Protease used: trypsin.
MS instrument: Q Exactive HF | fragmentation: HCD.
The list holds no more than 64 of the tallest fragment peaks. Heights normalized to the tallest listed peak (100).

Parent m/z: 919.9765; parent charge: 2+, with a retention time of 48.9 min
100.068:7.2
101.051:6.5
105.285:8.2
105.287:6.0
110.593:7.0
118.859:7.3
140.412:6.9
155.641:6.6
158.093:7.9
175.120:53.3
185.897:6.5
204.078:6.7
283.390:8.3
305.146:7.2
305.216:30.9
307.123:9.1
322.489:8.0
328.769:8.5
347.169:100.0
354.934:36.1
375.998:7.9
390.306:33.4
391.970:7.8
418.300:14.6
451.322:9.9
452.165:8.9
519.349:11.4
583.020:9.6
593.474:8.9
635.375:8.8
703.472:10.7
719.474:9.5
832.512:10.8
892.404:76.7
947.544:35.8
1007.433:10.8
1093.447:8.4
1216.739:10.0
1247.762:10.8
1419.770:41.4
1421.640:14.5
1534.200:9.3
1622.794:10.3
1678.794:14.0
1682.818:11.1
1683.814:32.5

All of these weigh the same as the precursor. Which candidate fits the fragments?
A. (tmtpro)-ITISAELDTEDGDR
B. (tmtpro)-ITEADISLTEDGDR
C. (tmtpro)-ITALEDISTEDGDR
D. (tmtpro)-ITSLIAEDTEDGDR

Option C, (tmtpro)-ITALEDISTEDGDR.

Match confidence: very strong
Annotation:
175.120  y1
347.169  y3
892.404  y8
1007.433  y9
1421.640  y13
418.300  b1
519.349  b2
703.472  b4
832.512  b5
947.544  b6
158.093  y1-NH3
390.306  a1
305.216  cleaved tag